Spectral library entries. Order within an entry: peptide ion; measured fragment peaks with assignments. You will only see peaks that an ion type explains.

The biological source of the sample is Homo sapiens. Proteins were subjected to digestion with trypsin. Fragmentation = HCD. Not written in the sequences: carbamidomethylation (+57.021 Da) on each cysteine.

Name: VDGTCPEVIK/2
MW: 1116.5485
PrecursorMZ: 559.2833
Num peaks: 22
84.081 10 Imm-K-NH3
86.097 49 Imm-L/I
129.103 22 y1-H2O
130.087 11 y1-NH3
131.080 5 int(GT-CO)
133.043 10 Imm-C(cam)
147.113 31 y1
159.077 6 int(GT)
187.108 51 a2
215.102 61 b2
227.102 9 int(PE)
260.198 24 y2
272.125 20 b3
326.172 11 int(PEV)
355.162 9 b4-H2O
359.265 10 y3
373.202 11 y6 2+
486.202 7 int(CPEV)
585.362 100 y5
745.393 58 y6
903.465 56 y8
1018.488 39 y9
Assignment confidence: secure, 99%

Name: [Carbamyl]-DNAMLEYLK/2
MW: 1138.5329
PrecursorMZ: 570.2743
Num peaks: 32
102.055 38 Imm-E
104.053 18 Imm-M
129.102 62 y1-H2O
130.087 37 y1-NH3
131.045 35 a1
136.076 83 Imm-Y
147.113 73 y1
158.093 28 int(NA-CO)
159.040 42 b1
186.088 12 int(NA)
215.138 20 int(LE-CO)
217.137 14 int(ML-CO)
243.134 44 int(LE)
245.132 15 int(ML)
255.072 22 b2-H2O
256.056 10 b2-NH3
260.197 39 y2
265.119 13 int(EY-CO)
273.083 100 b2
293.112 13 int(EY)
316.124 11 a3
327.092 19 b3-NH3
344.119 60 b3
374.174 25 int(MLE)
406.198 35 int(LEY)
423.260 43 y3
534.292 13 y4-H2O
552.303 29 y4
665.388 65 y5
796.428 42 y6
867.468 15 y7
981.504 9 y8
Assignment confidence: secure, 99%

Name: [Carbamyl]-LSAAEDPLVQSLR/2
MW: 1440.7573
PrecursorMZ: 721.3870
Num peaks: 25
101.071 8 Imm-Q
102.056 9 Imm-E
129.103 48 a1
157.097 19 b1
159.077 9 int(SA)
173.129 7 int(SL-CO)
175.119 20 y1
183.113 9 int(SL-H2O)
201.087 7 int(AE)
201.124 10 int(SL)
226.119 36 b2-H2O
244.131 16 b2
297.156 43 b3-H2O
315.166 31 b3
316.114 8 int(AED)
375.235 8 y3
386.205 12 b4
503.292 19 y4
602.363 8 y5
812.500 100 y7
927.529 28 y8
1056.568 25 y9
1127.611 21 y10
1198.644 7 y11
1285.676 11 y12
Assignment confidence: secure, 99%

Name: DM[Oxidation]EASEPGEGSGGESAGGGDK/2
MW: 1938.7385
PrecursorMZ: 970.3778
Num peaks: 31
129.103 4 y1-H2O
130.087 4 y1-NH3
199.073 34 b2-CH4SO
245.060 5 b2-H2O
259.076 14 int(M[Oxidation]E-H2O)
263.071 88 b2
277.087 31 int(M[Oxidation]E)
284.126 5 int(EPG)
328.115 31 b3-CH4SO
330.114 20 int(M[Oxidation]EA-H2O)
348.125 23 int(M[Oxidation]EA)
364.118 5 a3
374.103 21 b3-H2O
376.182 7 y4
392.114 65 b3
399.154 31 b4-CH4SO
433.207 30 y5
445.142 18 b4-H2O
463.151 48 b4
504.247 13 y6
532.178 6 b5-H2O
591.274 16 y7
661.215 6 b6-H2O
679.229 7 b6
777.347 5 y9
834.362 18 y10
921.397 6 y11
978.421 44 y12
1164.474 12 y14
1243.520 13 y15-H2O
1261.537 100 y15
Assignment confidence: secure, 99%